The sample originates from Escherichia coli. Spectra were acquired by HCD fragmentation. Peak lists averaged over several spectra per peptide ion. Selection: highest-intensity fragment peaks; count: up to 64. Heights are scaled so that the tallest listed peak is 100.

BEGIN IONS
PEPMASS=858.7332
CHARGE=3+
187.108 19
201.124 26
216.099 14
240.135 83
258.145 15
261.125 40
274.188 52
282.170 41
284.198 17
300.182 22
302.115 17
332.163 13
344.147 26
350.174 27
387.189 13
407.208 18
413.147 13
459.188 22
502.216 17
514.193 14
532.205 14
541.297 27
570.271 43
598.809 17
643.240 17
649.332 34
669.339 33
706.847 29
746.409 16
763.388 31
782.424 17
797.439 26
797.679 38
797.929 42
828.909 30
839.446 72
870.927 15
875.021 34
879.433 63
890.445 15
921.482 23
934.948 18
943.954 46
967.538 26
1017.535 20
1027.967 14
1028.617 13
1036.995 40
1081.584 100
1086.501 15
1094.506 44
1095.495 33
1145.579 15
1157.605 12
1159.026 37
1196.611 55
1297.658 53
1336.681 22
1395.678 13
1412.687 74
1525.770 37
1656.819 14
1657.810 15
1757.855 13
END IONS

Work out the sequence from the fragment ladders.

Precursor: m/z 858.7332; charge: 3+; neutral mass: 2573.178 Da.

y ions: C-terminus first, starting mass water plus a proton (19.018):
y 407.208: +388.190 = residues left unassigned
y 570.271: +163.063 = Y
y 669.339: +99.068 = V
y 782.424: +113.085 = L/I
y 839.446: +57.022 = G
y 967.538: +128.092 = K
y 1081.584: +114.046 = N
y 1196.611: +115.027 = tentatively D
y 1297.658: +101.047 = T
y 1412.687: +115.029 = D
y 1525.770: +113.083 = L/I
y 1656.819: +131.049 = M
y 1757.855: +101.036 = T
MH+ - last y ion: 816.33 = residues left unassigned

Beginning at a proton (1.007), read the b ions from the N-terminus:
b 258.145: +257.138 = a gap (could be E + K, or R + T, in either order)
b 387.189: +129.044 = E
b 502.216: +115.027 = D

Across the two ladders, b 502.216 to the complement of y 1757.855: 315.12 = a gap (could be E + W, in either order)

What the steps support is {257.138}ED{315.12}TMLDT{115.027}NKGLVY{388.190}; they leave the rest open. L is written for L/I.

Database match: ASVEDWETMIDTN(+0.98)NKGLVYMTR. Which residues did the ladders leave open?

Gap 257.138 -> ASV (257.138)
Gap 315.12 -> WE (315.122)
Gap 115.027 -> N(+0.98) (115.027)
Gap 388.190 -> MTR (388.189)
The peptide's calculated mass is 2573.178 Da.

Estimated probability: 98%
Fragment ions:
407.208 → y3
570.271 → y4
669.339 → y5
782.424 → y6
839.446 → y7
967.538 → y8
1081.584 → y9
541.297 → y9(2+)
1196.611 → y10
598.809 → y10(2+)
1297.658 → y11
649.332 → y11(2+)
1412.687 → y12
706.847 → y12(2+)
1525.770 → y13
763.388 → y13(2+)
1656.819 → y14
828.909 → y14(2+)
1757.855 → y15
879.433 → y15(2+)
943.954 → y16(2+)
1036.995 → y17(2+)
1094.506 → y18(2+)
1159.026 → y19(2+)
258.145 → b3
387.189 → b4
502.216 → b5
870.927 → y15-NH3(2+)
934.948 → y16-H2O(2+)
240.135 → b3-H2O
187.108 → int SV
302.115 → int DW
344.147 → int VED
532.205 → int DWET
1657.810 → y14+i